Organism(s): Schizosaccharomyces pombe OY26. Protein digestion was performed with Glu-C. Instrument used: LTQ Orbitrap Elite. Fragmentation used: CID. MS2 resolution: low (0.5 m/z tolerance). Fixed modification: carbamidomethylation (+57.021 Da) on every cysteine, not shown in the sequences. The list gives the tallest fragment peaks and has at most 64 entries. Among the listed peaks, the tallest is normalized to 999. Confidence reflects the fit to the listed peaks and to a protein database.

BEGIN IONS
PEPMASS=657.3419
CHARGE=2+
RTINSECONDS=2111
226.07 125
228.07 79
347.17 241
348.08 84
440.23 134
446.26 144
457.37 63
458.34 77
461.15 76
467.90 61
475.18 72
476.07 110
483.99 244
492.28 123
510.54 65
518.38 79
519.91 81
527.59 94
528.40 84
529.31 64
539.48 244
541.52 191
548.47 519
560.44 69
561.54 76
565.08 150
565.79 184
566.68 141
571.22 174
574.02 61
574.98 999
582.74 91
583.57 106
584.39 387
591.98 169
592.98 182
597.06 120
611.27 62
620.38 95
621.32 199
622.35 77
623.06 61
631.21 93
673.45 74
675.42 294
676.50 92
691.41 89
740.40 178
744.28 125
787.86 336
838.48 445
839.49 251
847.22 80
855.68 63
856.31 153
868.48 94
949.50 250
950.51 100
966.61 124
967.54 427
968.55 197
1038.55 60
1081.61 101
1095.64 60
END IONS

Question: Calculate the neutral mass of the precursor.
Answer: Multiplying (m/z − 1.00728) by 2 gives a neutral mass of 1312.669 Da.

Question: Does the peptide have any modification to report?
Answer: No reportable modification.

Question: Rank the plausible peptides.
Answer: MTDKYTKVKAE (secure)

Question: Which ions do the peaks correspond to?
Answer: {"347.17": "y3", "446.26": "y4", "458.34": "b4-H2O", "483.99": "y8++", "541.52": "y9++", "548.47": "b9++", "574.98": "b10-H2O++", "591.98": "y10++", "611.27": "a5", "621.32": "b5-H2O", "675.42": "y6", "676.50": "y6 iso1", "740.40": "b6", "838.48": "y7", "839.49": "y7 iso1", "868.48": "b7", "949.50": "b8-H2O", "966.61": "y8", "967.54": "b8", "968.55": "b8 iso1", "1081.61": "y9", "1095.64": "b9"}

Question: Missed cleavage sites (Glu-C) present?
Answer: The peptide contains none.

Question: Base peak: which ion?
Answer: m/z 574.98 is labelled b10-H2O++, which refers to the first 10 residues (MTDKYTKVKA), charge 2+ after loss of water.

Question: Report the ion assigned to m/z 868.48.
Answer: That peak, m/z 868.48, is b7: the first 7 residues (MTDKYTK), charge 1+.